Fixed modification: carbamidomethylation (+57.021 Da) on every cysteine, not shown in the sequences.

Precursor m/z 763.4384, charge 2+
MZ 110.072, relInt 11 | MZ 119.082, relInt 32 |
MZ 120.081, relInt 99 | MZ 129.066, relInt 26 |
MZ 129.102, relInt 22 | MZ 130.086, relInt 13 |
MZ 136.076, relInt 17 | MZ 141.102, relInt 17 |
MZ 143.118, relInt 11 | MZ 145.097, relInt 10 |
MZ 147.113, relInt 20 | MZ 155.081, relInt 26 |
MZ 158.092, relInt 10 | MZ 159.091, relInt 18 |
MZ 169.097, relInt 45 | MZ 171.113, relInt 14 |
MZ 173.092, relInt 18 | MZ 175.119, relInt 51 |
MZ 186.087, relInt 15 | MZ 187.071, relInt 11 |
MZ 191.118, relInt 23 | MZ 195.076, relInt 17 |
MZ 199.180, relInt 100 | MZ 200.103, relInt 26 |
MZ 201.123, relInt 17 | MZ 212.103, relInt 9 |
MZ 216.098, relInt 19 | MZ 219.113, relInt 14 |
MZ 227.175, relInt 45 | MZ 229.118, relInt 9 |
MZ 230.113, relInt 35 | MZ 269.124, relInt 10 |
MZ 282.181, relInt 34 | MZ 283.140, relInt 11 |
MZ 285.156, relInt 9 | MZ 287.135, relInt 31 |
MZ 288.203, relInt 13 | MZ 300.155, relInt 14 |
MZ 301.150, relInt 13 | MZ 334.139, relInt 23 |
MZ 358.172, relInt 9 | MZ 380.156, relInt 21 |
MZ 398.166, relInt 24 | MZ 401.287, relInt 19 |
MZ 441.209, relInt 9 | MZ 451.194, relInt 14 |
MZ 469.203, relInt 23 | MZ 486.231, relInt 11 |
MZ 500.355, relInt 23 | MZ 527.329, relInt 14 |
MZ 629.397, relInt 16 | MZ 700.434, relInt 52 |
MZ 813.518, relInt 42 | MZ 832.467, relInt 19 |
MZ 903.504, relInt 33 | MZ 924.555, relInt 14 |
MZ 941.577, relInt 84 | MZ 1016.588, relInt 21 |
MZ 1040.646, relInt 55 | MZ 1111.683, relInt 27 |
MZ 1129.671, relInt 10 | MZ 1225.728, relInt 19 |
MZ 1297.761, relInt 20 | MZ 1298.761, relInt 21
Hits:
* GAATNAVQIAEVLIR (99%)
Modifications: none; Chemical formula: C66H116N20O21; Backbone bonds with an ion: 13 of 14; Observed mass: 1524.862 Da; Order taken from the database: G1-A2
Interpreted peaks:
129.066 b2
158.092 y1-NH3
175.119 y1
200.103 b3
269.124 int. ATN-H2O
283.140 b4-H2O
285.156 int. NAV
287.135 int. ATN
288.203 y2
300.155 int. AEV
301.150 b4
358.172 int. AATN
398.166 b5-NH3
401.287 y3
469.203 b6-NH3
486.231 b6
500.355 y4
629.397 y5
700.434 y6
813.518 y7
924.555 y8-NH3
941.577 y8
1040.646 y9
1111.683 y10
1225.728 y11
Probable co-eluting peptide: TQPALLATSVALWR [z=2] - b2 230.113, y7 832.467, y8 903.504, y9 1016.588, y10 1129.671, y12 1297.761

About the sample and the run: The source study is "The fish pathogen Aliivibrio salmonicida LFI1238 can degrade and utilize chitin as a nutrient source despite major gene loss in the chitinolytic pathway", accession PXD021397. Material from Aliivibrio salmonicida LFI1238 was analysed. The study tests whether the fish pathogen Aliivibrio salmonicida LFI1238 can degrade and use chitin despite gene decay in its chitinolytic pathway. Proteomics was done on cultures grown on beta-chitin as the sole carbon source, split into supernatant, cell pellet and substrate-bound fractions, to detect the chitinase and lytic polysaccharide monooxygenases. Peptides were generated by digestion with trypsin. The instrument was Q Exactive, and the fragmentation method was HCD.